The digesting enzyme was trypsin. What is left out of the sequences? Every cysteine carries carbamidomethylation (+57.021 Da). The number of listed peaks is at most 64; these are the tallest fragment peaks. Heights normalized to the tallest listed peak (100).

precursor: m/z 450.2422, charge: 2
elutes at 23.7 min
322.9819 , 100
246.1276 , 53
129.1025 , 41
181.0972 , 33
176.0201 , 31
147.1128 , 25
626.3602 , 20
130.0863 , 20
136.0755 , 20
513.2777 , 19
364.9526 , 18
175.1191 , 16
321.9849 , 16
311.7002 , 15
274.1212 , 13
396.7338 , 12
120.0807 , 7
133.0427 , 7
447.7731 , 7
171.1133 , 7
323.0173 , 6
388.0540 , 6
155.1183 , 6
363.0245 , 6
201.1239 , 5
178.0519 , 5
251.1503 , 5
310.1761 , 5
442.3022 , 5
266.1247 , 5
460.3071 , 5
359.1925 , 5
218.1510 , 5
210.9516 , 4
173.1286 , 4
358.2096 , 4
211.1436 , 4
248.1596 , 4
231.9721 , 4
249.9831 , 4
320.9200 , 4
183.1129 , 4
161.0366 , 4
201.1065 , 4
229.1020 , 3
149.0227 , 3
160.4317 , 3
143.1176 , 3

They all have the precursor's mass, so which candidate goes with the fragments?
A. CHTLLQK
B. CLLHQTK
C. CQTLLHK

CLLHQTK (B). Matching the b and y ions to the spectrum gives 1 for A, 5 for B and 1 for C.

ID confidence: 0.95
Labelled peaks:
y(1)-H2O: 129.1025
y(1)-NH3: 130.0863
a(1): 133.0427
y(1): 147.1128
a(2): 246.1276
y(2): 248.1596
b(2): 274.1212
y(3)-H2O: 358.2096
y(3)-NH3: 359.1925
y(4): 513.2777
y(5): 626.3602